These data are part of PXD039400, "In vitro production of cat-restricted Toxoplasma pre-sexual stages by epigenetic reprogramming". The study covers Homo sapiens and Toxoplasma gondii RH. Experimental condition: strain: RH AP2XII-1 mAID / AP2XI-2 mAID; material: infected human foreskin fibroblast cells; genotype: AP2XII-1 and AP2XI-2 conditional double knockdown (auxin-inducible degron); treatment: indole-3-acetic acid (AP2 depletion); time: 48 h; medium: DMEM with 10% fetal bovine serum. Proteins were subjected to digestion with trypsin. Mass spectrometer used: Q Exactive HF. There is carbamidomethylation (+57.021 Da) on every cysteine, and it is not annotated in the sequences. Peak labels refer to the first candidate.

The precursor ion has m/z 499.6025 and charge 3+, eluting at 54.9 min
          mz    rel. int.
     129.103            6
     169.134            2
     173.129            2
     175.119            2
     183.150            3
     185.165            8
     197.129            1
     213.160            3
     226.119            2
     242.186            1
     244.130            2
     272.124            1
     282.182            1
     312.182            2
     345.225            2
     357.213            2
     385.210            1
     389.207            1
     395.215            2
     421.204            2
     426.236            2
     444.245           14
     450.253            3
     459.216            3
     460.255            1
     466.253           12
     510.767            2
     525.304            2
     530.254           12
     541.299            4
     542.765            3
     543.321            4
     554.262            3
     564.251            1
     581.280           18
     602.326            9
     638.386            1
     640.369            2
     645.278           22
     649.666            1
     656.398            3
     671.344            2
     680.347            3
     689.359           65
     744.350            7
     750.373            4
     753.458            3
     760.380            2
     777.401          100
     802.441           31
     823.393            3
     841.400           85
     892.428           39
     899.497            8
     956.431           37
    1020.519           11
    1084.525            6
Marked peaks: y1 +R = 175.119 | y2 +H = 312.182 | y3 +M[Oxidation] = 459.216 | y4 +A = 530.254 | y5 +D = 645.278 | y6 +V = 744.350 | y7 +P = 841.400 | y7^2 = 421.204 | y8 +D = 956.431 | y9 +K = 1084.525 | y9^2 = 542.765 | b2 +IV = 213.160 | b6 = 656.398 | b7 +P = 753.458 | y3-CH4SO = 395.215 | y4-CH4SO = 466.253 | y5-CH4SO = 581.280 | y6-CH4SO = 680.347 | y7-CH4SO = 777.401 | y7-H2O = 823.393 | y7-CH4SO^2 = 389.207 | y8-CH4SO = 892.428 | y9-CH4SO^2 = 510.767 | b3-H2O = 282.182 | b6-H2O = 638.386 | a2 = 185.165 | int. LKD = 357.213 | int. SLKD = 444.245
Sequence: IVSLKDPVDAM[Oxidation]HR, very strong, 99%
PTMs: oxidation on M11
Monoisotopic mass: 1495.7817 Da
Error: +2.7 ppm
Intensity explained: 69%
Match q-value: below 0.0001
Residues whose order the peaks leave open: I1-V2, S3-L4